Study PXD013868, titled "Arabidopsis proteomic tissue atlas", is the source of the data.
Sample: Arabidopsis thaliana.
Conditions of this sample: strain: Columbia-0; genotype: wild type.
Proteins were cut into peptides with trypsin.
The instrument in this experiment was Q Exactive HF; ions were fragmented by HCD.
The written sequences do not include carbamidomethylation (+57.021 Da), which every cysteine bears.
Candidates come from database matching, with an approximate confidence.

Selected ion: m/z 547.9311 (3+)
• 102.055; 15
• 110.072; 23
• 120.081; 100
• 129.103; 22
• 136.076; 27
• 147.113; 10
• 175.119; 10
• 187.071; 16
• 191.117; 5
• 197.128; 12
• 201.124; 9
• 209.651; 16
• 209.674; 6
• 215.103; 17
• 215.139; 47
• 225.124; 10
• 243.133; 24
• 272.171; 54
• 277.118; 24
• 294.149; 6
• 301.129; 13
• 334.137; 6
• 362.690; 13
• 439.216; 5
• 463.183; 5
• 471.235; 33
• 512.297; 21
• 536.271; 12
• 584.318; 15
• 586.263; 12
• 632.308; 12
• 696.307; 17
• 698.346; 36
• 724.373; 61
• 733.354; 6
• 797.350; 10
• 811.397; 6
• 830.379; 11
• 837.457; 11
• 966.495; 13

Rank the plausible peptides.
{"HYGILNFTCLEM[+15.9949]K": "99%"}

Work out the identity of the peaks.
120.081 [immonium F], 471.235 [b4], 136.076 [immonium Y], 277.118 [y2-NH3], 110.072 [immonium H], 129.103 [y1-H2O], 696.307 [y5], 102.055 [immonium E], 584.318 [b5], 301.129 [b2], 632.308 [y5-CH4SO], 536.271 [y4], 797.350 [y6], 147.113 [y1], 294.149 [y2], 733.354 [y6-CH4SO]
Likely also present: ELVDAFELPDHVTR (3+, m/z 547.62): 175.119 [y1], 243.133 [b2], 512.297 [y4], 724.373 [y6], 837.457 [y7], 966.495 [y8]